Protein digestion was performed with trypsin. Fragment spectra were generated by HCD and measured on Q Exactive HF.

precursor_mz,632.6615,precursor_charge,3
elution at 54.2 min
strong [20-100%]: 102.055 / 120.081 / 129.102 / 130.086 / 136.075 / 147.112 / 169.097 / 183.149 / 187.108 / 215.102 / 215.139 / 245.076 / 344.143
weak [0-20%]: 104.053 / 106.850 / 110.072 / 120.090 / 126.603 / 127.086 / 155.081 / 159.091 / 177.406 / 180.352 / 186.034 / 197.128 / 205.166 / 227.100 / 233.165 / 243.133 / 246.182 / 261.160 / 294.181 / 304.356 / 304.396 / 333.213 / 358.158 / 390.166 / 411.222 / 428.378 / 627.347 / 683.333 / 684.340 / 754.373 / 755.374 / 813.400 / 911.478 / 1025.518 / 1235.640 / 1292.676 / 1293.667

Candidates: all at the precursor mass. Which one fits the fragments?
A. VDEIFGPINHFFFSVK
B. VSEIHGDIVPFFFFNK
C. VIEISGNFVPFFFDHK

VDEIFGPINHFFFSVK, candidate A. The b and y ions that match come to 9 for A, 3 for B and 1 for C.

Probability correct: 0.99
Peak labels: 102.055 -> immonium E | 110.072 -> immonium H | 120.081 -> immonium F | 127.086 -> GP-28 internal | 129.102 -> y(1)-18 | 130.086 -> y(1)-17 | 147.112 -> y(1) | 155.081 -> GP internal | 187.108 -> a(2) | 215.102 -> b(2) | 215.139 -> EI-28 internal | 233.165 -> IF-28 internal | 243.133 -> EI internal | 245.076 -> DE internal | 246.182 -> y(2) | 261.160 -> IF internal | 333.213 -> y(3) | 344.143 -> b(3) | 358.158 -> DEI internal | 627.347 -> y(5) | 911.478 -> y(7) | 1025.518 -> y(8) | 1292.676 -> y(11)